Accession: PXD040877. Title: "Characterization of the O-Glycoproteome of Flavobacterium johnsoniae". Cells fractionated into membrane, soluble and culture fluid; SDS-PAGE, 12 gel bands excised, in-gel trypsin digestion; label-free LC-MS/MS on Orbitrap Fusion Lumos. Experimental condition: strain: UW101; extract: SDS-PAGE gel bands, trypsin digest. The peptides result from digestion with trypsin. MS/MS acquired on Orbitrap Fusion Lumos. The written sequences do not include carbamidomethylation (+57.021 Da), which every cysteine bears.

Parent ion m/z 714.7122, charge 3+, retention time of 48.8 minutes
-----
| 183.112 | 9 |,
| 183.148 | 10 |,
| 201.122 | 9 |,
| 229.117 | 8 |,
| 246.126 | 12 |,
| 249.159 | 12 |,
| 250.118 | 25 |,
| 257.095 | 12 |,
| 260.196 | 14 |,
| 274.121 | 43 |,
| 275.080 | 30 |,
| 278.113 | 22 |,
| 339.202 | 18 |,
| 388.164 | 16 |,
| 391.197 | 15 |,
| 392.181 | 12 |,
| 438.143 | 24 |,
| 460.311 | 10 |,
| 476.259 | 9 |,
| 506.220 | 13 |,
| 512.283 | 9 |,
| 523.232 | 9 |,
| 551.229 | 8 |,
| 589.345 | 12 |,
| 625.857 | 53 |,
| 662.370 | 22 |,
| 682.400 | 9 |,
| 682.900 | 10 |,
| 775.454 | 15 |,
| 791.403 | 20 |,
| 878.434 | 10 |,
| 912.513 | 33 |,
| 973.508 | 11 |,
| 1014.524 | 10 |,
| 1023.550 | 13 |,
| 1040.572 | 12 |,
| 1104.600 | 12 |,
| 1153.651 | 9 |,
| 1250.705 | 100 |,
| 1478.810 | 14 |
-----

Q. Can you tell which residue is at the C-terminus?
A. Lysine, i.e. K.

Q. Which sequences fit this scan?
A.
1. ICNYIDIPLQHISDSILK 0.99

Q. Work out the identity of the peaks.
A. 183.11 internal IS-H2O, 201.12 internal IS, 229.12 internal ID, 246.13 a2, 250.12 internal NY-CO, 260.20 y2, 274.12 b2, 275.08 internal CN, 278.11 internal NY, 339.20 internal PLQ, 388.16 b3, 391.20 internal NYI, 392.18 internal YID, 438.14 internal CNY, 460.31 y4, 476.26 internal PLQH, 506.22 internal NYID, 523.23 a4, 551.23 b4, 589.35 internal PLQHI, 625.86 y11++, 662.37 y6, 682.40 y12++, 682.90 y12++ M+1, 775.45 y7, 912.51 y8, 1023.55 y9-NH3, 1040.57 y9, 1153.65 y10, 1250.71 y11, 1478.81 y13

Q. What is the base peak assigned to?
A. The peak at m/z 1250.705 is the ion y11, which here means the last 11 residues (PLQHISDSILK), charge 1+.

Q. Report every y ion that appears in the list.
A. y2, y4, y6, y7, y8, y9, y10, y11, y12 and y13.